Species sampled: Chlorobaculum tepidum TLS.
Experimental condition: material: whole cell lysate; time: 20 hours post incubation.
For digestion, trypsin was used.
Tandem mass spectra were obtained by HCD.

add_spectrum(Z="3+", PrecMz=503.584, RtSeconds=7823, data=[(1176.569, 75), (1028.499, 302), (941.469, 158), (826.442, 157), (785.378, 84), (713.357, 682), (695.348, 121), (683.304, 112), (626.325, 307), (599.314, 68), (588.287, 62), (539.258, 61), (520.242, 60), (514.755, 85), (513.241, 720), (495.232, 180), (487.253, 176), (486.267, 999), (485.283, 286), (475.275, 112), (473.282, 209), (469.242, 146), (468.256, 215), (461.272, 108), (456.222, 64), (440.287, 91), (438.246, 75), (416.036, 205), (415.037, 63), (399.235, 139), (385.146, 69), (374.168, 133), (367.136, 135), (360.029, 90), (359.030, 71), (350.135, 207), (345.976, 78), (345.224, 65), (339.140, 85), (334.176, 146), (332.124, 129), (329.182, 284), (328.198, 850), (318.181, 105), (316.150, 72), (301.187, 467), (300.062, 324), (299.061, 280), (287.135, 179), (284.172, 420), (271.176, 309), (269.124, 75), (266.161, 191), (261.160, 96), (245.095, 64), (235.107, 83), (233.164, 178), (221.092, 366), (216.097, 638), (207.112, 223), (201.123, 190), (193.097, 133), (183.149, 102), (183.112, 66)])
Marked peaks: y2+ 284.17 | y4+ 456.22 | y5+ 513.24 | y6+ 626.33 | y7+ 713.36 | y8+ 826.44 | y9+ 941.47 | y10+ 1028.50 | y10++ 514.76 | y11++ 588.29 | b2+ 221.09 | b3+ 334.18 | b6+ 683.30 | y2-H2O+ 266.16 | y5-H2O+ 495.23 | y7-H2O+ 695.35 | a2+ 193.10 | internal-SDI 316.15 | internal-GLF 318.18 | internal-FSD-H2O 332.12 | internal-FSD 350.14 | internal-GGDH 367.14
Ranked matches:
1. YGLFSDISLGGDHK	99%
Modifications: none
Molecular formula: C68H101N17O22
Matched intensity: 37%
Bond coverage: 10 of 13
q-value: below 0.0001
Observed mass: 1507.730 Da